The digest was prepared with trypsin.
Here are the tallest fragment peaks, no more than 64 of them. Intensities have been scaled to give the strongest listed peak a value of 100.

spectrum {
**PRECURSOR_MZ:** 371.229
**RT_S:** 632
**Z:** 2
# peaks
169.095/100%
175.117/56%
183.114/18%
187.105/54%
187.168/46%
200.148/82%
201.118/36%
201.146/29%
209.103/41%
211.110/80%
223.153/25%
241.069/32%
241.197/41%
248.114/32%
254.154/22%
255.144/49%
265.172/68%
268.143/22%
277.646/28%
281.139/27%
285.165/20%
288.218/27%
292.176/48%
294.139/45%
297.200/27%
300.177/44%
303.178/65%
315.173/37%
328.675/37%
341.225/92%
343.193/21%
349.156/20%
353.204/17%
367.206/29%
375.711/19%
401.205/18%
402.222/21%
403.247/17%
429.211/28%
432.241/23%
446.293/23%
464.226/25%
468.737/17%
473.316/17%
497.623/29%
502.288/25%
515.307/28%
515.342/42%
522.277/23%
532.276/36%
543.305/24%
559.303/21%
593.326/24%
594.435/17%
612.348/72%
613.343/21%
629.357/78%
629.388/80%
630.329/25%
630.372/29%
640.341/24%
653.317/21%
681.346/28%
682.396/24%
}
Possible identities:
  KPARGGR (prob. 0.85)
Elemental formula: C30H56N14O8; Calculated monoisotopic mass: 740.4406 Da; Matched intensity: 5%; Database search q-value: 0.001; Observed mass: 740.443 Da; Stretches of unproven order: P2-A3, R4-G6
What each peak is: 175.117 y1+ +R | 613.343 y6+ | 297.200 b3+ +KPA